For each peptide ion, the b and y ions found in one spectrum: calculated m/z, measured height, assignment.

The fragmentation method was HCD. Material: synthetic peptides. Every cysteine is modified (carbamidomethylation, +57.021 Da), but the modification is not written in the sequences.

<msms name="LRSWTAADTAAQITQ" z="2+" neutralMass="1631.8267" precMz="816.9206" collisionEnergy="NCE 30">
<moz>147.076 248.124 270.192 357.224 361.208 451.230 489.267 501.754 537.272 543.304 560.304 572.791 636.820 644.352 693.362 715.389 743.886 786.426 901.453 1002.500 1073.537 1144.575 1272.633 1385.717 1486.765</moz>
<I>0.75 1.00 0.03 0.03 0.11 0.02 0.05 0.19 0.16 0.05 0.03 0.15 0.09 0.08 0.11 0.13 0.18 0.14 0.29 0.14 0.32 0.41 0.68 0.38 0.11</I>
<ion>"y1" "y2" "b2" "b3" "y3" "b8^2" "y4" "b9^2" "b10^2" "b4" "y5" "b11^2" "b12^2" "b5" "b13^2" "b6" "b14^2" "b7" "b8" "b9" "b10" "b11" "b12" "b13" "b14"</ion>
</msms>

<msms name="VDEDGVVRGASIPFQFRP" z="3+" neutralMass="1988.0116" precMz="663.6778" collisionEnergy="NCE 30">
<moz>116.071 215.103 344.145 396.214 419.240 452.756 459.172 464.230 516.194 543.265 547.299 615.262 638.352 687.886 694.367 737.420 765.931 791.420 823.444 870.432 887.965 904.504 927.453 937.481 945.479 991.536 998.490 1085.522 1119.595 1198.606</moz>
<I>0.03 0.39 0.06 0.65 0.06 0.01 0.04 0.02 0.02 0.04 0.18 0.03 0.06 0.13 0.22 0.05 0.42 1.00 0.39 0.02 0.80 0.03 0.02 0.05 0.88 0.04 0.03 0.20 0.03 0.18</I>
<ion>"y1" "b2" "b3" "y6^2" "y3" "y7^2" "b4" "b9^2" "b5" "b11^2" "y4" "b6" "y11^2" "y12^2" "y5" "y13^2" "y14^2" "y6" "y15^2" "b8" "y16^2" "y7" "b9" "b17^2" "y17^2" "y8" "b10" "b11" "y10" "b12"</ion>
</msms>

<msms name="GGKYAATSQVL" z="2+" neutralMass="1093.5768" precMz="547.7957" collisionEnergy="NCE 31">
<moz>132.102 231.170 243.145 325.169 368.685 406.208 432.714 477.246 482.248 548.283 649.330 736.362 864.421 963.489</moz>
<I>0.42 0.52 0.13 0.23 0.11 0.13 0.10 0.29 0.06 0.59 0.41 0.19 1.00 0.16</I>
<ion>"y1" "y2" "b3" "b7^2" "b8^2" "b4" "b9^2" "b5" "b10^2" "b6" "b7" "b8" "b9" "b10"</ion>
</msms>

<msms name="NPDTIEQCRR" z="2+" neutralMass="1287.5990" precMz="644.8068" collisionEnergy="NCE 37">
<moz>175.119 212.103 327.130 428.178 431.222 481.745 539.259 587.785 619.309 670.304 861.436 1114.495</moz>
<I>0.37 0.12 0.07 0.07 0.09 1.00 0.25 0.22 0.07 0.06 0.06 0.08</I>
<ion>"y1" "b2" "b3" "b4" "y6^2" "y7^2" "y8^2" "y9^2" "y4" "b6" "y6" "b9"</ion>
</msms>